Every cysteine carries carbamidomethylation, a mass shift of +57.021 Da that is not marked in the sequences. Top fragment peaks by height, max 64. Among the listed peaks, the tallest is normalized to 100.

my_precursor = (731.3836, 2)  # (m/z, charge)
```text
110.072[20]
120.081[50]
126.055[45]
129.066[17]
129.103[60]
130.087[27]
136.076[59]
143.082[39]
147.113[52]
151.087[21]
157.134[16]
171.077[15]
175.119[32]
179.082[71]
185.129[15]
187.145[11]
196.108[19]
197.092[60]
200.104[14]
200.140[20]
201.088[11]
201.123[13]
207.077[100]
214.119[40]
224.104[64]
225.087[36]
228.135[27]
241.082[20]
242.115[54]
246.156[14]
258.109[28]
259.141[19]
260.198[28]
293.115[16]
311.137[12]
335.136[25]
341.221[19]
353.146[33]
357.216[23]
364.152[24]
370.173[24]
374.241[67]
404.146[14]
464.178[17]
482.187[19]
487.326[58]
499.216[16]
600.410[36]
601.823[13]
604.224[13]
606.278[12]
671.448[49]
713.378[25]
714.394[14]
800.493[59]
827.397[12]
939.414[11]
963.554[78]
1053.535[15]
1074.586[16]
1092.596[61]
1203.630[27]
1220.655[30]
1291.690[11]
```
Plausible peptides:
1. [Acetyl]-QAQEYEALLNIK (confidence 75%)
2. none of these (confidence 25%)
Neutral mass: 1460.753 Da
Annotated peaks: {"147.113": "y1", "260.198": "y2", "374.241": "y3", "487.326": "y4", "600.410": "y5", "671.448": "y6", "800.493": "y7", "963.554": "y8", "1092.596": "y9", "1220.655": "y10", "1291.690": "y11", "171.077": "b1", "242.115": "b2", "370.173": "b3", "499.216": "b4", "129.103": "y1-H2O", "130.087": "y1-NH3", "357.216": "y3-NH3", "1074.586": "y9-H2O", "1203.630": "y10-NH3", "601.823": "y10-H2O^2", "224.104": "b2-H2O", "225.087": "b2-NH3", "353.146": "b3-NH3", "482.187": "b4-NH3", "143.082": "a1", "214.119": "a2", "157.134": "internal AL-CO", "185.129": "internal AL", "200.104": "internal AQ", "200.140": "internal LN-CO", "201.088": "internal EA", "228.135": "internal LN", "258.109": "internal QE", "293.115": "internal EY", "341.221": "internal LLN", "364.152": "internal YEA", "136.076": "imm. Y"}

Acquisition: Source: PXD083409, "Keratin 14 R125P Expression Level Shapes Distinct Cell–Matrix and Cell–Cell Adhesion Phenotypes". Sample species: Homo sapiens. Recorded for this sample: material: integrin adhesion complexes from keratinocytes; time: 72 h culture; extract: DTBP-crosslinked integrin adhesion complex isolation, in-gel trypsin digestion. Protein digestion was performed with trypsin. Note that the instrument was Q Exactive HF.